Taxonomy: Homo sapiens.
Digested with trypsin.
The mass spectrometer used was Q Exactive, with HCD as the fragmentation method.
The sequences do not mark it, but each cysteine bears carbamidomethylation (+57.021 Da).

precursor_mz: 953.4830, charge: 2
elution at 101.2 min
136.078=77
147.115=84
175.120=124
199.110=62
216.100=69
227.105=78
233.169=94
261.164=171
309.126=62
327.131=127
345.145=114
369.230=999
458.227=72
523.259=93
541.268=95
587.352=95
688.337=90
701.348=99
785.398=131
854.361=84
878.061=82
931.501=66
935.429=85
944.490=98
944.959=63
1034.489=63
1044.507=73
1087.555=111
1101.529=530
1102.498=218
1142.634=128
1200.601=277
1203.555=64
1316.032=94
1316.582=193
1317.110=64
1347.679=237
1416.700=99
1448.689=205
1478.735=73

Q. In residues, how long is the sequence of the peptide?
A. Peptide length = 17 residues.

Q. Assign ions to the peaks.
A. y1 = 175.12, y3 = 369.23, y7 = 785.40, y9 = 1044.51, y10 = 1101.53, y11 = 1200.60, y12 = 1347.68, y13 = 1448.69, b3 = 345.15, b4 = 458.23, b3-H2O = 327.13, b5-H2O = 541.27, b6-H2O = 688.34, precursor-NH3(2+) = 944.96, TN internal = 216.10

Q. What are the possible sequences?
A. ETNLTFVGCVGMLDPPR
Estimated confidence: 90%

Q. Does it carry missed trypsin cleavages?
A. No missed cleavages.

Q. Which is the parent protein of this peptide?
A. Sarcoplasmic/endoplasmic reticulum calcium ATPase 2 (ATP2A2, P16615), residues 587 to 603.

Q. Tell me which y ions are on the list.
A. y1, y3, y7, y9, y10, y11, y12 and y13.

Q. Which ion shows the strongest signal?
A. m/z 369.230 is identified as y3, representing the last 3 residues (PPR), charge 1+.